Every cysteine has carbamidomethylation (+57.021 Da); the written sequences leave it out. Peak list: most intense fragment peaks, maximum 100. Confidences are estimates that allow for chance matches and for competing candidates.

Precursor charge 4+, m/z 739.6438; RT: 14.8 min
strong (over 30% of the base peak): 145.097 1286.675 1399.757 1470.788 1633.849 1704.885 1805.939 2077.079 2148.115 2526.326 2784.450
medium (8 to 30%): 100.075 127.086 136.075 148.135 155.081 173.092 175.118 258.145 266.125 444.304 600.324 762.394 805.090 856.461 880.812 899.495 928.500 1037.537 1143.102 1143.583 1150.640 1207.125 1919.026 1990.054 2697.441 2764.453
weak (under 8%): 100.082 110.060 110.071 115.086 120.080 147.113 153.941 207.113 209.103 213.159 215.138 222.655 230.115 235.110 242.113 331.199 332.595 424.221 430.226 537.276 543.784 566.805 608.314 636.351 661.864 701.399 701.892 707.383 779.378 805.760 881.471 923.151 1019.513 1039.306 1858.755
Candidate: ATSGLLGAHASAITAYALSLTEAPEDLRR
Match probability: 0.99
Competing matches: none
Modified residues: none; Calculated monoisotopic mass: 2954.5461 Da; Precursor error: -0.0 ppm; Residues whose order the peaks leave open: A1-T2, G4-L5, S19-L20, T21-E22, A23-D26, L27-R28
Fragment annotation: 2077.08 -> y19, 2148.12 -> y20, 1633.85 -> y14, 1470.79 -> y13, 1805.94 -> y16, 1399.76 -> y12, 2526.33 -> y24, 1286.68 -> y11, 1704.89 -> y15, 145.10 -> a2, 1919.03 -> y17, 1143.10 -> y21 2+, 1207.13 -> y23 2+, 928.50 -> y27 3+, 856.46 -> y7, 173.09 -> b2, 1990.05 -> y18, 136.08 -> immonium Y, 444.30 -> y3, 762.39 -> y21 3+, 175.12 -> y1, 2764.45 -> b28-NH3, 805.09 -> y23 3+, 258.15 -> int(SGL), 600.32 -> b7, 1037.54 -> b12, 1150.64 -> b13, 155.08 -> b2-H2O, 899.50 -> y26 3+, 266.13 -> int(GAH), 222.66 -> y3 2+, 242.11 -> b3-H2O, 110.07 -> immonium H, 1019.51 -> b12-H2O, 207.11 -> int(AY-CO), 215.14 -> int(IT), 209.10 -> int(AH), 661.86 -> b15 2+, 543.78 -> y9 2+, 566.81 -> b13-H2O 2+, 235.11 -> int(AY), 430.23 -> b5, 230.12 -> int(ASA)

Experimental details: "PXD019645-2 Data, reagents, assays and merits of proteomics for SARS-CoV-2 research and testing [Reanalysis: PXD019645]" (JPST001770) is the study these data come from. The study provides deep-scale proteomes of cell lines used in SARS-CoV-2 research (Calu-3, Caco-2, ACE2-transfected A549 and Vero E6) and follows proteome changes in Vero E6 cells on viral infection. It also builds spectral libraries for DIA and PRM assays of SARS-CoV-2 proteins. Protease for the digest: trypsin. Instrument: Orbitrap Fusion Lumos.